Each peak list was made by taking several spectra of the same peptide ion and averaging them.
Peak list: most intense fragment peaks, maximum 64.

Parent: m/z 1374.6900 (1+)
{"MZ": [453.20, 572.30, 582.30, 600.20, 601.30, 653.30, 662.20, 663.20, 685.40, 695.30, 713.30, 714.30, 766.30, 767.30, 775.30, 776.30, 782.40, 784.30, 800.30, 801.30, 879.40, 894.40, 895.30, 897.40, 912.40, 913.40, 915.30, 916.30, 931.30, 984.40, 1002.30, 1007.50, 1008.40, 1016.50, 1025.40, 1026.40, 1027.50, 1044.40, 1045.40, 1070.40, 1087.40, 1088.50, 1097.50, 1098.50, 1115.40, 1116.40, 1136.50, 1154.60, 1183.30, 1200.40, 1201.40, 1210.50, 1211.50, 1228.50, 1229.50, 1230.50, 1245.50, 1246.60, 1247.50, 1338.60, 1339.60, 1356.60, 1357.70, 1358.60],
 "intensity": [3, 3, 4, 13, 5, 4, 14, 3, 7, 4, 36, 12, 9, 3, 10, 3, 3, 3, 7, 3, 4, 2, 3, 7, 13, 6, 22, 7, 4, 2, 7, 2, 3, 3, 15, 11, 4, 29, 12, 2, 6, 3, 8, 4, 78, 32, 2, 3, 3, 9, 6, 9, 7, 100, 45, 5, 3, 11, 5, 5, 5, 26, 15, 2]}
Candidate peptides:
1) GYEIHISDEALK, probability 99%
PTMs: none; Elemental formula: C61H95N15O21; Backbone bonds with an ion: 8 of 11; Source protein: Chaperone protein ClpB (clpB, P63284); Species: Escherichia coli; Residues the ladder does not order: G1-E3, S7-D8
Annotation: 600.20 (b5) | 601.30 (b5 isotope) | 662.20 (y6) | 663.20 (y6 isotope) | 695.30 (b6-18) | 713.30 (b6) | 714.30 (b6 isotope) | 775.30 (y7) | 776.30 (y7 isotope) | 912.40 (y8) | 913.40 (y8 isotope) | 915.30 (b8) | 916.30 (b8 isotope) | 1025.40 (y9) | 1044.40 (b9) | 1045.40 (b9 isotope) | 1115.40 (b10) | 1116.40 (b10 isotope) | 1210.50 (b11-18) | 1211.50 (b11-18 isotope) | 1228.50 (b11) | 1229.50 (b11 isotope) | 1356.60 (p-18)

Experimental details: Sample origin: Escherichia coli. The fragmentation method was CID. Fragment tolerance: 0.5 m/z.